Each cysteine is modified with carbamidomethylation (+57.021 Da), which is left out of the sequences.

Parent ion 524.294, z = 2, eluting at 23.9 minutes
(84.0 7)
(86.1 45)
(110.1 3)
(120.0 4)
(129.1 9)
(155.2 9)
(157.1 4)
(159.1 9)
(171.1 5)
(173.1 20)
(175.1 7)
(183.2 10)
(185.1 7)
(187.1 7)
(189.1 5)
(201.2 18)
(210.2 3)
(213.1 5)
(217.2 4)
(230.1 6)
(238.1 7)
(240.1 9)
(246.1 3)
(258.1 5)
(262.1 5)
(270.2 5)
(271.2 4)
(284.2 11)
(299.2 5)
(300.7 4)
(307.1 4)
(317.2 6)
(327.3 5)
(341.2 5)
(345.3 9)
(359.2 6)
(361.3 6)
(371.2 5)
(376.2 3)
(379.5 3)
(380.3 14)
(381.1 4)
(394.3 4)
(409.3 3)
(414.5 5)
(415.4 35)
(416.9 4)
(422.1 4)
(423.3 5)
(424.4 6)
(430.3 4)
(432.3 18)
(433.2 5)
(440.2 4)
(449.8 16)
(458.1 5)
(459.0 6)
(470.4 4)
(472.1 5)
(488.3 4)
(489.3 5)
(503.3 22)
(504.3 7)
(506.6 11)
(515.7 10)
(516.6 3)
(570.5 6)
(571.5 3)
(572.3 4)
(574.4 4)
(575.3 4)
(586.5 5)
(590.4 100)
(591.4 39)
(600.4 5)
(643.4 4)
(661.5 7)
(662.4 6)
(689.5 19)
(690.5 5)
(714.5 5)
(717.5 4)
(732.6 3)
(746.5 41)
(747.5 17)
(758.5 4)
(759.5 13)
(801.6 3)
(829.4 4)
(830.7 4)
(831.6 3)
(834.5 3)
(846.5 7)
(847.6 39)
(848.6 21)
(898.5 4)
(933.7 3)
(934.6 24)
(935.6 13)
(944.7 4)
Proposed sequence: LSTGVSAAVSR, probability 0.99
Formula: C43H78N14O16 | Monoisotopic mass: 1046.5720 Da | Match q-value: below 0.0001 | Source protein: Uncharacterized protein (TGME49_273310, A0A125YTC4) | Species: Toxoplasma gondii | Observed mass: 1046.573 Da
Fragment ions:
m/z 590.4: y(6)
m/z 746.5: y(8)
m/z 591.4: y(6)+i
m/z 847.6: y(9)
m/z 415.4: y(9)-H2O^2 or y(4)-NH3
m/z 934.6: y(10)
m/z 503.3: y(5)
m/z 848.6: y(9)+i
m/z 173.1: a(2)
m/z 689.5: y(7)
m/z 432.3: y(4)
m/z 201.2: b(2)
m/z 747.5: y(8)+i
m/z 935.6: y(10)+i
m/z 284.2: b(3)-H2O
m/z 515.7: parent-H2O^2
m/z 183.2: b(2)-H2O
m/z 345.3: y(7)^2
m/z 175.1: y(1)
m/z 504.3: y(5)+i
m/z 359.2: b(4)
m/z 361.3: y(3)
m/z 690.5: y(7)+i
m/z 341.2: b(4)-H2O
m/z 433.2: y(4)+i

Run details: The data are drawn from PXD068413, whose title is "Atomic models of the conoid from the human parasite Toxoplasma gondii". The sample is from Toxoplasma gondii. Isolated conoid preparation run on 12% Bis-Tris SDS-PAGE, lanes cut into three sections and pooled, in-gel trypsin digestion; 2 h gradient on C18 CSH nanocolumn, Orbitrap Eclipse OT-IT-HCD. Cleaved with trypsin. Instrument: Orbitrap Eclipse. The fragment scans are low resolution (about ±0.5 m/z).